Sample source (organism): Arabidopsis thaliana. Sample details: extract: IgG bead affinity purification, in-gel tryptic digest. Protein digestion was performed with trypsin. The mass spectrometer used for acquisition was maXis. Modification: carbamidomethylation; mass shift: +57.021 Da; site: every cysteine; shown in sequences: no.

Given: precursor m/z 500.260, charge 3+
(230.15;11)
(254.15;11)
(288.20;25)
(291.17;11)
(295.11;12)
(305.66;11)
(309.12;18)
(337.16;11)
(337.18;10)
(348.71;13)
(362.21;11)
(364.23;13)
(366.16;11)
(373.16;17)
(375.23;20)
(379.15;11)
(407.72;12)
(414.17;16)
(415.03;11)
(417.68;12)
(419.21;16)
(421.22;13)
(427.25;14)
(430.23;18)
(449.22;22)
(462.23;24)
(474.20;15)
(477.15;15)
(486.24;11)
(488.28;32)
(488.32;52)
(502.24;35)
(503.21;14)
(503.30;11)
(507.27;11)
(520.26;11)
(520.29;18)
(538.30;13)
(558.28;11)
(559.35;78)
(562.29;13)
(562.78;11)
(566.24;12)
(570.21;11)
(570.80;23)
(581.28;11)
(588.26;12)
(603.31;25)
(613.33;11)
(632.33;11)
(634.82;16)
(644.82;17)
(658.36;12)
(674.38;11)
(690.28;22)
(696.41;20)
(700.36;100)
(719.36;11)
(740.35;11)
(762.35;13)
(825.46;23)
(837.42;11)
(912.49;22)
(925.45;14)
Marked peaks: 375.23 (y3 +TVR) | 488.32 (y4 +L) | 559.35 (y5 +A) | 696.41 (y6 +H) | 348.71 (y6^2) | 825.46 (y7 +E) | 912.49 (y8 +S) | 507.27 (y9^2 +T) | 644.82 (y11^2 +M(+15.99)Q) | 486.24 (b4) | 562.29 (y10-18^2) | 474.20 (int(PM(+15.99)QT)) | 690.28 (int(PM(+15.99)QTSE))
Peptide matches:
  IPM(+15.99)QTSEHALTVR, probability 0.99
Theoretical neutral mass: 1497.7610 Da | Explained intensity: 28% | Cleavages seen: 8 of 12 | Observed mass: 1497.758 Da | Stretches of unproven order: I1-P2, M3-Q4, T11-R13
Another precursor seems to contribute: TKVELSHPDAELR [z=3] - 230.15 (b2) | 288.20 (y2) | 488.28 (y4) | 603.31 (y5) | 700.36 (y6) | 837.42 (y7)